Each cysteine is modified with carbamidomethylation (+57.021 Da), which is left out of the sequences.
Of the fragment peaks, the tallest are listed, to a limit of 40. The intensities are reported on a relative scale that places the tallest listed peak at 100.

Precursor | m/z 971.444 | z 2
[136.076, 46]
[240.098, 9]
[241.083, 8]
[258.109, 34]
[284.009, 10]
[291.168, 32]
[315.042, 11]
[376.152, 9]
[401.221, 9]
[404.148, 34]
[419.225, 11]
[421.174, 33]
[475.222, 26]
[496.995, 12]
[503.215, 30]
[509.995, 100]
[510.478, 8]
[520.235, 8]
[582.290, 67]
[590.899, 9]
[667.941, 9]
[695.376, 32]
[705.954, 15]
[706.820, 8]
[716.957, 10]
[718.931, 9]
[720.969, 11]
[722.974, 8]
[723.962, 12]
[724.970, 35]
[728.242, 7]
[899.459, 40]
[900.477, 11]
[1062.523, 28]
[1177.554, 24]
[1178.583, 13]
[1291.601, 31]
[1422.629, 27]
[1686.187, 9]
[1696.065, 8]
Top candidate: QEYVMNDYGFIYQGSK
Estimated confidence: high, 99%
Other possibilities: -
Organism: Homo sapiens | Observed mass: 1940.873 Da | Order taken from the database: Q1-E2, G9-F10, G14-K16
Explained peaks:
y3+: 291.168
y4+: 419.225
y5+: 582.290
y6+: 695.376
y8+: 899.459
y9+: 1062.523
y10+: 1177.554
y11+: 1291.601
y12+: 1422.629
b2+: 258.109
b3+: 421.174
b4+: 520.235
y4-H2O+: 401.221
b2-H2O+: 240.098
b2-NH3+: 241.083
b3-NH3+: 404.148
b4-NH3+: 503.215
immonium Y: 136.076

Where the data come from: The biological material was derived from Homo sapiens. The digest was prepared with trypsin. Method used for fragmentation: HCD.